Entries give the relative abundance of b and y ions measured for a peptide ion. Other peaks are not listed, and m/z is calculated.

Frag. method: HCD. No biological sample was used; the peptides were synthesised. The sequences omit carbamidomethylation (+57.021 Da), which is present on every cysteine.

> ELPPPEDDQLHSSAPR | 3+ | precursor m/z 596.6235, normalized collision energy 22
243.134  200 "b2"
340.187  37 "b3"
448.241  9 "y8(2+)"
505.754  13 "y9(2+)"
517.273  31 "y5"
563.268  11 "y10(2+)"
654.332  9 "y6"
676.315  255 "y12(2+)"
724.842  742 "y13(2+)"
773.368  1000 "y14(2+)"

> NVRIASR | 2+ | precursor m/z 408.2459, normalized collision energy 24
175.119  1000 "y1"
214.119  361 "b2"
333.188  354 "y3"
370.220  349 "b3"
446.272  666 "y4"
483.304  153 "b4"
554.341  400 "b5"
641.373  933 "b6"

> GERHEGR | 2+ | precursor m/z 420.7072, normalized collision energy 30
175.119  448 "y1"
187.071  77 "b2"
232.140  1000 "y2"
249.625  102 "y4(2+)"
327.675  575 "y5(2+)"
333.651  48 "b6(2+)"
343.172  404 "b3"
361.183  189 "y3"
480.231  280 "b4"
498.242  601 "y4"
609.274  555 "b5"
666.295  222 "b6"

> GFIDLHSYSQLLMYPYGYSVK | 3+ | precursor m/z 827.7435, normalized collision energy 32
147.113  141 "y1"
205.097  60 "b2"
333.213  94 "y3"
407.211  157 "y7(2+)"
488.742  40 "y8(2+)"
496.277  65 "y4"
546.292  26 "b5"
553.298  160 "y5"
574.772  79 "b10(2+)"
631.314  110 "b11(2+)"
683.351  75 "b6"
716.361  178 "y6"
770.383  68 "b7"
813.414  1000 "y7"
933.446  83 "b8"
976.477  475 "y8"
1020.479  54 "b9"
1082.525  25 "y18(2+)"
1107.518  369 "y9"
1148.537  355 "b10"
1220.602  131 "y10"
1261.621  290 "b11"
1333.686  36 "y11"
1374.705  143 "b12"
1505.746  46 "b13"

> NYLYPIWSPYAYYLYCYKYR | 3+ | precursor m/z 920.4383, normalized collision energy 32
175.119  37 "y1"
278.114  633 "b2"
338.182  26 "y2"
391.198  1000 "b3"
554.261  37 "b4"
629.341  24 "y4"
789.371  75 "y5"
861.903  210 "y12(2+)"
905.419  83 "y13(2+)"
952.435  132 "y6"
998.459  84 "y14(2+)"
1065.519  104 "y7"
1103.527  94 "y16(2+)"
1185.059  26 "y17(2+)"
1228.582  101 "y8"
1391.645  83 "y9"
1462.682  35 "y10"
1722.798  72 "y12"

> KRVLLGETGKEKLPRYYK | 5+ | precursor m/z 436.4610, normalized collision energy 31
147.113  234 "y1"
192.640  13 "b3(2+)"
249.182  65 "b4(2+)"
285.203  44 "b2"
305.724  52 "b5(2+)"
310.176  47 "y2"
363.700  157 "y5(2+)"
366.210  12 "y8(3+)"
384.272  37 "b3"
398.756  43 "b7(2+)"
404.575  15 "b11(3+)"
408.908  67 "y9(3+)"
420.242  108 "y6(2+)"
427.915  73 "y10(3+)"
449.279  19 "b8(2+)"
461.598  434 "y11(3+)"
473.239  39 "y3"
477.790  16 "b9(2+)"
484.290  151 "y7(2+)"
497.356  164 "b4"
504.612  77 "y12(3+)"
523.619  1000 "y13(3+)"
541.838  43 "b10(2+)"
548.811  199 "y8(2+)"
561.314  286 "y14(3+)"
599.009  23 "y15(3+)"
606.359  35 "b11(2+)"
610.440  23 "b5"
612.859  95 "y9(2+)"
629.341  35 "y4"
641.369  220 "y10(2+)"
667.461  22 "b6"
670.406  18 "b12(2+)"
691.893  321 "y11(2+)"
726.393  464 "y5"
756.414  45 "y12(2+)"
784.925  246 "y13(2+)"
796.504  30 "b7"
839.477  125 "y6"
841.467  42 "y14(2+)"
967.572  53 "y7"
1096.615  40 "y8"

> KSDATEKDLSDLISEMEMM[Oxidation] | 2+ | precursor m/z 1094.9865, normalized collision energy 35
166.053  805 "y1"
216.134  28 "b2"
297.094  1000 "y2"
331.161  69 "b3"
402.198  45 "b4"
426.136  87 "y3"
494.751  9 "b9(2+)"
503.246  49 "b5"
538.267  15 "b10(2+)"
557.177  162 "y4"
595.780  59 "b11(2+)"
632.289  118 "b6"
652.322  140 "b12(2+)"
686.219  12 "y5"
708.864  89 "b13(2+)"
752.380  46 "b14(2+)"
760.384  134 "b7"
773.251  61 "y6"
816.902  109 "b15(2+)"
875.411  73 "b8"
882.422  50 "b16(2+)"
886.336  17 "y7"
946.943  73 "b17(2+)"
988.495  88 "b9"
999.420  11 "y8"
1012.464  16 "b18(2+)"
1075.527  43 "b10"
1190.554  65 "b11"
1303.638  84 "b12"
1416.722  82 "b13"

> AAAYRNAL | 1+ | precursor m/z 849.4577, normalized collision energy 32
214.119  605 "b3"
377.182  343 "b4"
533.283  1000 "b5"
718.363  406 "b7"

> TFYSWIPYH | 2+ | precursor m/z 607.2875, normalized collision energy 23
156.077  85 "y1"
249.123  670 "b2"
319.140  20 "y2"
358.182  10 "y5(2+)"
412.187  175 "b3"
416.193  715 "y3"
483.229  177 "y7(2+)"
499.219  81 "b4"
529.277  258 "y4"
556.764  30 "y8(2+)"
685.298  53 "b5"
715.356  220 "y5"
798.382  65 "b6"
802.388  490 "y6"
965.452  1000 "y7"
1112.520  14 "y8"

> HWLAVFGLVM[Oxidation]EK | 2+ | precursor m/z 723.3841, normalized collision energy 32
147.113  70 "y1"
324.146  1000 "b2"
420.220  12 "y7(2+)"
423.191  263 "y3"
437.230  195 "b3"
508.267  154 "b4"
522.259  125 "y4"
585.810  22 "b10(2+)"
607.335  145 "b5"
635.343  48 "y5"
692.365  150 "y6"
754.404  49 "b6"
811.425  113 "b7"
839.433  243 "y7"
924.509  151 "b8"
938.502  144 "y8"
1009.539  317 "y9"
1023.577  70 "b9"
1122.623  462 "y10"
1170.613  245 "b10"
1299.655  15 "b11"
1308.702  144 "y11"